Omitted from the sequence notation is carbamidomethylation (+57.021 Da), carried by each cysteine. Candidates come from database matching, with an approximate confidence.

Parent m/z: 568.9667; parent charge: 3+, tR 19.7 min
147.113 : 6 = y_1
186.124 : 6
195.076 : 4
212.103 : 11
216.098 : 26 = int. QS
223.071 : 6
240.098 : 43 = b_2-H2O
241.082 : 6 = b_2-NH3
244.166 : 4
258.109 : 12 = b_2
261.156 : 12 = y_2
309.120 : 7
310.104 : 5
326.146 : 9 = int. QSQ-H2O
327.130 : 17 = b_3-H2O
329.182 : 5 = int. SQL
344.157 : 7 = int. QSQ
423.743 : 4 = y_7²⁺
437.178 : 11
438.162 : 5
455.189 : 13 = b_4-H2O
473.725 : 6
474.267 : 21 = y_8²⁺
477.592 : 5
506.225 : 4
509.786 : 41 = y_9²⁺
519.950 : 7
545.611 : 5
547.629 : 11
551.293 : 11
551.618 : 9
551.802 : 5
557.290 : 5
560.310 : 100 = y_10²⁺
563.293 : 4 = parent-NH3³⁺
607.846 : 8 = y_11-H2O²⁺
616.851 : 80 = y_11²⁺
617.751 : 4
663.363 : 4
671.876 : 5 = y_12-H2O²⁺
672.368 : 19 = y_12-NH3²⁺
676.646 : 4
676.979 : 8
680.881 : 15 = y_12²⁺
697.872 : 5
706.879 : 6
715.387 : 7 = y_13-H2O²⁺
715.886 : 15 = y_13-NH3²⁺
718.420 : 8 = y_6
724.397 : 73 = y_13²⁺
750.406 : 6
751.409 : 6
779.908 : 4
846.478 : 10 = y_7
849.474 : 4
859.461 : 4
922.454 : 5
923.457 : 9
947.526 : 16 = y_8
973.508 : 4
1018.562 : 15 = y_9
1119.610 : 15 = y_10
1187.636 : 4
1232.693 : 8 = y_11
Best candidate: EQSQLTATQTRTVNK
Chance of being right: 99%
Modifications: none; Theoretical neutral mass: 1703.8802 Da; Share of listed intensity explained: 75%; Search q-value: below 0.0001; Order not fixed by the main ion series: E1-Q2, T10-V13

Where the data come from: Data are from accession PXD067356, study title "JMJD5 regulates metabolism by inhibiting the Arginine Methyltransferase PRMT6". The study covers Homo sapiens and Mus musculus. Recorded for this sample: genotype: JMJD5 catalytically dead mutant. Protein cleavage by trypsin. These are HCD spectra acquired on Orbitrap Fusion Lumos.